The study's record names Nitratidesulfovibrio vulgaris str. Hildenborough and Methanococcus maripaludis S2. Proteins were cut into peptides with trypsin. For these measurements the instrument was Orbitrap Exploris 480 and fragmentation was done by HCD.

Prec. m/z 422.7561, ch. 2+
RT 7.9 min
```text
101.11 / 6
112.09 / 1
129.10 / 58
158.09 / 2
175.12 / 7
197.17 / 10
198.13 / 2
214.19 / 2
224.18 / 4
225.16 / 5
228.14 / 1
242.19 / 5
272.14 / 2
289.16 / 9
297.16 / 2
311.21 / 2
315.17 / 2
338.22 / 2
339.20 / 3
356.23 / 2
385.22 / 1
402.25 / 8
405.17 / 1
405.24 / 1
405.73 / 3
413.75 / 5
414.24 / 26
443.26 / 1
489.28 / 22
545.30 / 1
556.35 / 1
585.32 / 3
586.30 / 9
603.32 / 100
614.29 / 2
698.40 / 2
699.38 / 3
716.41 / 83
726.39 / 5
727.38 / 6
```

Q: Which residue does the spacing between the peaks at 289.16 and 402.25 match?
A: With a residue mass of 113.08, leucine or isoleucine (L/I) matches the gap of 113.09.

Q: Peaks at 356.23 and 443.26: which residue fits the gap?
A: Subtraction gives 87.03, which matches the residue mass of serine (S) (87.03).

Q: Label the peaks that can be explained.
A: y(1)+ +R at 175.12, y(3)+ +GG at 289.16, y(4)+ +I at 402.25, y(5)+ +S at 489.28, y(6)+ +N at 603.32, y(7)+ +L at 716.41, b(2)+ +KL at 242.19, b(3)+ +N at 356.23, b(4)+ +S at 443.26, b(5)+ +I at 556.35, y(1)-NH3+ at 158.09, y(3)-NH3+ at 272.14, y(4)-NH3+ at 385.22, y(6)-H2O+ at 585.32, y(6)-NH3+ at 586.30, y(7)-H2O+ at 698.40, y(7)-NH3+ at 699.38, b(2)-H2O+ at 224.18, b(2)-NH3+ at 225.16, b(3)-H2O+ at 338.22, b(3)-NH3+ at 339.20, a(1)+ at 101.11, a(2)+ at 214.19, p-H2O++ at 413.75, p-NH3++ at 414.24, LN internal at 228.14, LNS-H2O internal at 297.16, LNS internal at 315.17, imm R-NH3 at 112.09

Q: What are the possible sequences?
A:
  KLNSIGGR - 0.99

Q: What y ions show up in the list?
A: y1, y3, y4, y5, y6 and y7.

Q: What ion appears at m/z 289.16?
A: The m/z 289.16 peak is y(3)+, meaning the last 3 residues (GGR), charge 1+.